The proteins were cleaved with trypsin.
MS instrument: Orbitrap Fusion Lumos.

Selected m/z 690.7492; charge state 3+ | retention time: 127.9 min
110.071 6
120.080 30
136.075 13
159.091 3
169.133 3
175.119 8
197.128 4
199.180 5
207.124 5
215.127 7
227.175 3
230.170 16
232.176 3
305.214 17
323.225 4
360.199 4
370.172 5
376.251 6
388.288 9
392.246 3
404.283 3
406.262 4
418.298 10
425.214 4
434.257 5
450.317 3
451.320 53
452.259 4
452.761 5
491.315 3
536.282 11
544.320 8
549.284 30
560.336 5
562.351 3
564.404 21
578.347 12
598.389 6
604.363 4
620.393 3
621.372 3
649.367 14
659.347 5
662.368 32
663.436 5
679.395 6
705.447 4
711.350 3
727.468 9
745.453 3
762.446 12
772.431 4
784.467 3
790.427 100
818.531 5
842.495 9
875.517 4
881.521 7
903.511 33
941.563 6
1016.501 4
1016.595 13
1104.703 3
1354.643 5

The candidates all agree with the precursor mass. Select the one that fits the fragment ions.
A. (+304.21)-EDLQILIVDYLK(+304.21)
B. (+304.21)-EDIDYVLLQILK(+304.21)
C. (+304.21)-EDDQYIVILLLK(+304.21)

(+304.21)-EDLQILIVDYLK(+304.21) (A). b and y ions matched: 11 for A, 5 for B and 4 for C.

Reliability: 99%
Interpreted peaks:
b4 790.427
y1 451.320
b5 903.511
b3 662.368
b2 549.284
y2 564.404
whole tag 305.214
Y immonium 136.075
b6 1016.595
y3 727.468
y4 842.495
y5 941.563
b1 434.257
IL-CO internal 199.180
a5 875.517
a1 406.262
IL internal 227.175